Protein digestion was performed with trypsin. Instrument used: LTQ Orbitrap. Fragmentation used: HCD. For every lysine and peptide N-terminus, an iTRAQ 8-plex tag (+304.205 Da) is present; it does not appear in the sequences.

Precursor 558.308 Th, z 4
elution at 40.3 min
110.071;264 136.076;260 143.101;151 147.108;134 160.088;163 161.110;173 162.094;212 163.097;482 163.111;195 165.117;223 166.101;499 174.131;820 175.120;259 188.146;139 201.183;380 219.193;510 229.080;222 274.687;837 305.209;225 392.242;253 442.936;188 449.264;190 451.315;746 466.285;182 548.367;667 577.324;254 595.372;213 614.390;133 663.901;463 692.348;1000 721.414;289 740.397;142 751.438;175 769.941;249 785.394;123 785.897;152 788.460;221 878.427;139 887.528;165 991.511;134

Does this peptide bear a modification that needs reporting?
None to report.

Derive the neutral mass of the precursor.
Result 2229.203 Da; calc: (m/z − 1.00728) × 4.

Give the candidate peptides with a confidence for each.
SGQDPDHFRPAGLPK, firm, 99%

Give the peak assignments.
110.071 (imm. H), 274.687 (y2^2), 392.242 (b1), 442.936 (y9^3), 449.264 (b2), 451.315 (y1), 548.367 (y2), 577.324 (b3), 595.372 (y8^2), 663.901 (y9^2), 692.348 (b4), 721.414 (y10^2), 769.941 (y11^2), 785.394 (b12^2), 785.897 (b12^2+i)

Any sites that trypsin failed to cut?
Missed sites: 0.